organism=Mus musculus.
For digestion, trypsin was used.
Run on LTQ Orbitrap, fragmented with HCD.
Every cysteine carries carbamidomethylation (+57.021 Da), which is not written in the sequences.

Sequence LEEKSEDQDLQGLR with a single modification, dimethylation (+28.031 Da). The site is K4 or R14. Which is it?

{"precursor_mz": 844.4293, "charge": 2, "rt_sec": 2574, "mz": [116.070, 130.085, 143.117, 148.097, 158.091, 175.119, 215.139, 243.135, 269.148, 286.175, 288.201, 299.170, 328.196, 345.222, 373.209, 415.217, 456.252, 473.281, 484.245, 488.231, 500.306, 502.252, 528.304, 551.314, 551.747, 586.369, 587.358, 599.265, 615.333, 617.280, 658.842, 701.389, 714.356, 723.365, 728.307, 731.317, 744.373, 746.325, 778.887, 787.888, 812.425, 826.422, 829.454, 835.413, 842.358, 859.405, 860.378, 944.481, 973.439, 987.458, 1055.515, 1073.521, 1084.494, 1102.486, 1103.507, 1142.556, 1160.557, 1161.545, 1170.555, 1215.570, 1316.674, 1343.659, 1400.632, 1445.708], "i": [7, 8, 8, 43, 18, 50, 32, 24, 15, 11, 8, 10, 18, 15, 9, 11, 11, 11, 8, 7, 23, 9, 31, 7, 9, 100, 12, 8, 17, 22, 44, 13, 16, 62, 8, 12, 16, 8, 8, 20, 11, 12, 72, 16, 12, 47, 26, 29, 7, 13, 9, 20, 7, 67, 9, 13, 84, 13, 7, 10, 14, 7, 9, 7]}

With the modification at K4, the peptide reads LEEK[Dimethyl]SEDQDLQGLR. K4, not R14, is consistent with y5 at 586.369, y7 at 829.454 and y10 at 1160.557.

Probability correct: 90%
Interpreted peaks:
y1-NH3: 158.091
y1: 175.119
a2: 215.139
b2: 243.135
int EK[Dimethyl]: 286.175
y2: 288.201
int LQG: 299.170
y3-NH3: 328.196
y3: 345.222
int EK[Dimethyl]S: 373.209
int EEK[Dimethyl]: 415.217
y4-NH3: 456.252
y4: 473.281
int K[Dimethyl]SED: 488.231
a4: 500.306
int EEK[Dimethyl]S: 502.252
b4: 528.304
b9++: 551.747
y5: 586.369
b5: 615.333
y11++: 658.842
y6: 701.389
y12-H2O++: 714.356
y12++: 723.365
b6: 744.373
y13-H2O++: 778.887
y13++: 787.888
y7-NH3: 812.425
y7: 829.454
precursor-H2O++: 835.413
b7: 859.405
y8: 944.481
b8: 987.458
y9-H2O: 1055.515
y9: 1073.521
b9-H2O: 1084.494
b9: 1102.486
y10-H2O: 1142.556
y10: 1160.557
b10: 1215.570
y11: 1316.674
b12: 1400.632
y12: 1445.708